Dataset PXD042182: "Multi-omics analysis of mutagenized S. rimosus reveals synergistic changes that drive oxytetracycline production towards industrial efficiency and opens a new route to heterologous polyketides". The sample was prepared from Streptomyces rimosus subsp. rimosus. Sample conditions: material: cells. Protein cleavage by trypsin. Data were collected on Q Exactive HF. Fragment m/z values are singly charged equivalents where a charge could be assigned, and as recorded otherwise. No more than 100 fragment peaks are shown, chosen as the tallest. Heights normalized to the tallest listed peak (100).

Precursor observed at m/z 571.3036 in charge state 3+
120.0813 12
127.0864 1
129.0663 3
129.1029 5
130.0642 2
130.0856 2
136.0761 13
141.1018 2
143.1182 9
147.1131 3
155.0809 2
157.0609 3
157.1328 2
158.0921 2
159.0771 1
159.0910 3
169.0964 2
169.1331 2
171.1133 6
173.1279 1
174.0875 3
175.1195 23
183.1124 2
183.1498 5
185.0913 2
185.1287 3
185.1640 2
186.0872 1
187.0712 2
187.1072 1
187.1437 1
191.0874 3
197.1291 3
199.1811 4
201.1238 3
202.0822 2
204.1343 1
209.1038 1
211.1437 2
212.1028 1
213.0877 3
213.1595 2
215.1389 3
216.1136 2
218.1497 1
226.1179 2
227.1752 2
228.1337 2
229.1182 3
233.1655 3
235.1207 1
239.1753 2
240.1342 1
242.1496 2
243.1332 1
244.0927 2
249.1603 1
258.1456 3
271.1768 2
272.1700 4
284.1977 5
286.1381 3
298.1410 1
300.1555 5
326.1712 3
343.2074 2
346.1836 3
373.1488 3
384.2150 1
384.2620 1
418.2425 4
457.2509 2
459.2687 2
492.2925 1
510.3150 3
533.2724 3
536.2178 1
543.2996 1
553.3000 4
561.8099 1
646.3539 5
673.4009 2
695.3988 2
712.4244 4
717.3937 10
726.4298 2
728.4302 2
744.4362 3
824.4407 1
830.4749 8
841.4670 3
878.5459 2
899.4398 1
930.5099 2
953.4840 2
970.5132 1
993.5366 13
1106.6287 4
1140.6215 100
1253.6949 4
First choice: NSSGLFLYLALDKDR
Estimated confidence: near certain, 99%
Modifications: none | Monoisotopic mass: 1710.8941 Da | Precursor error: -3.0 ppm | Share of listed intensity explained: 29% | Cleavages seen: 10 of 14 | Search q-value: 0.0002 | Source protein: Secreted protein (SRIMR7_32665, A0ABY3Z9U4) | Location: 109-123 | Taxon: Streptomyces rimosus | Residues whose order the peaks leave open: N1-S2, S3-L5, K13-D14
Peak annotations:
175.1195 y1
993.5366 y8
136.0761 imm. Y
120.0813 imm. F
717.3937 y6
830.4749 y7
646.3539 y5
300.1555 int(ALD)
1253.6949 y10
1106.6287 y9
418.2425 y3
174.0875 a2
533.2724 y4
258.1456 int(SGL)
202.0822 b2
158.0921 y1-NH3
240.1342 int(SGL-H2O)